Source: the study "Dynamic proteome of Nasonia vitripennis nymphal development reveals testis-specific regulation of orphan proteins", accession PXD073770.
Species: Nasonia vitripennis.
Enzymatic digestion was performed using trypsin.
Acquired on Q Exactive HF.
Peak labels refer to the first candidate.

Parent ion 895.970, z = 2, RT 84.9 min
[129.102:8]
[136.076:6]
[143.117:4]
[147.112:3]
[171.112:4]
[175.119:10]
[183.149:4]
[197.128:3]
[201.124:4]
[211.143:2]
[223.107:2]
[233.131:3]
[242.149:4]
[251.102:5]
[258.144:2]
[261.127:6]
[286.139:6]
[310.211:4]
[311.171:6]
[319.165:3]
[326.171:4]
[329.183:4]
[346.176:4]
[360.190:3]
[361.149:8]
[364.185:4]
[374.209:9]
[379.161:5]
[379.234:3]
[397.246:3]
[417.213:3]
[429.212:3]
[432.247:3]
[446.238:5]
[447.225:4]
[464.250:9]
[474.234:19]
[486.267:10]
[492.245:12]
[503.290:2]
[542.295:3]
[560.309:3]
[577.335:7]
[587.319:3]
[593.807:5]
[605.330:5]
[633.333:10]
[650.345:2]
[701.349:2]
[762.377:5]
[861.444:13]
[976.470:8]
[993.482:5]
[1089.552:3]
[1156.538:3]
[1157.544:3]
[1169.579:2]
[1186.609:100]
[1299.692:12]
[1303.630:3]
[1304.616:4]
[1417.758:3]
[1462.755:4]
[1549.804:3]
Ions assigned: 175.119 y1 +R | 486.267 y4 +PVD | 633.333 y5 +F | 762.377 y6 +E | 861.444 y7 +V | 976.470 y8 +D | 1089.552 y9 +I | 1186.609 y10 +P | 593.807 y10 2+ | 1299.692 y11 +L | 650.345 y11 2+ | 1462.755 y12 +Y | 242.149 b3 +AGI | 329.183 b4 +S | 492.245 b5 +Y | 605.330 b6 +L | 1169.579 y10-NH3 | 311.171 b4-H2O | 474.234 b5-H2O | 587.319 b6-H2O | 464.250 a5 | 577.335 a6 | 143.117 internal-GI-CO | 171.112 internal-GI | 183.149 internal-LP-CO | 197.128 internal-PV | 201.124 internal-IS | 211.143 internal-LP | 223.107 internal-SY-CO | 251.102 internal-SY | 258.144 internal-GIS | 326.171 internal-PID | 346.176 internal-ISY-H2O | 364.185 internal-ISY | 374.209 internal-YLP | 701.349 internal-PIDVEF | 136.076 immonium Y
Leading candidate: AGISYLPIDVEFPVDR, 99%
Chemical formula: C83H127N19O25; Calculated mass: 1789.9251 Da; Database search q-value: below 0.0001; Source protein: Ebony (100679908, A0A7M7GEG5); Organism: Nasonia vitripennis; Observed mass: 1789.925 Da; Residues whose order the peaks leave open: A1-I3, P13-D15